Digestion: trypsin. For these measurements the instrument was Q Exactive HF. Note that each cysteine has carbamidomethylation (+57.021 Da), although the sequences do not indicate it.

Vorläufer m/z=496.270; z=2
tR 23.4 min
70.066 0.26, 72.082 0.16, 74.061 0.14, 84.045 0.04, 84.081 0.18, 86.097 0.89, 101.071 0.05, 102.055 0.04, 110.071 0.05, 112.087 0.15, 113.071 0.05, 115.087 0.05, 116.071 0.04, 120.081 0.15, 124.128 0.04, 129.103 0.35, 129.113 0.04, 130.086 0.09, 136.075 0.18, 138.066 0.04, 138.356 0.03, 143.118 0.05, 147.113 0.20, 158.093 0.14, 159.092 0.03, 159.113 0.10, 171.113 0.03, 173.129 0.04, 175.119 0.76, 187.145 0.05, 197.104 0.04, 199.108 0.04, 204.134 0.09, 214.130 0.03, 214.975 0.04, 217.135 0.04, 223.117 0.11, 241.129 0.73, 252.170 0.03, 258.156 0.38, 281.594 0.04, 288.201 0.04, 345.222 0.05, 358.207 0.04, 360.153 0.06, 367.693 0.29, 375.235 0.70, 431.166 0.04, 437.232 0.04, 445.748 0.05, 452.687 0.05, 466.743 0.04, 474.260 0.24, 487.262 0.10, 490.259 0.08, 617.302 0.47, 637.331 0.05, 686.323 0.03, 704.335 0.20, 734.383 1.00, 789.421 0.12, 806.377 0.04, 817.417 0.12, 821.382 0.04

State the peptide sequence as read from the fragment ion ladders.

The precursor is at m/z 496.270, its charge is 2+, and its neutral mass is 990.525 Da.

Beginning at water plus a proton (19.018), read the y ions from the C-terminus:
y1 175.119: +156.101 = R
y2 288.201: +113.082 = L/I
y3 375.235: +87.034 = S
y4 490.259: +115.024 = D
y5 637.331: +147.072 = F
y6 734.383: +97.052 = P
From the last y ion to the whole peptide (MH+): 257.15 = a gap that fits E + K, or R + T (order open)

b fragments, read from the N-terminus, starting with one proton (1.007):
b2 258.156: +257.149 = a gap that fits E + K, or R + T (order open)
b(n) 617.302: +359.146 = a stretch of undetermined residues
b(n) 704.335: +87.033 = S
b(n) 817.417: +113.082 = L/I
Gap between the last b ion and the whole peptide (MH+, less water): 156.11 = R

So far the sequence reads [257.149 Da]PFDSLR, with masses in place of the unread parts. L = Leu or Ile.

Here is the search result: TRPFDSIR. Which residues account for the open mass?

The gap of 257.149 is TR, calculated 257.149.
The peptide's calculated mass is 990.525 Da.

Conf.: high, 99%
Explained peaks: immonium P 70.066, a1 74.061, immonium L/I 86.097, immonium R-NH3 112.087, immonium F 120.081, immonium R 129.113, y1-NH3 158.093, y1 175.119, b2-NH3 241.129, b2 258.156, y2 288.201, y3-NH3 358.207, internal-PFD 360.153, y6(2+) 367.693, y3 375.235, y7-NH3(2+) 437.232, y7(2+) 445.748, prec-H2O(2+) 487.262, y4 490.259, b5 617.302, y5 637.331, b6-H2O 686.323, b6 704.335, y6 734.383, a7 789.421, b7 817.417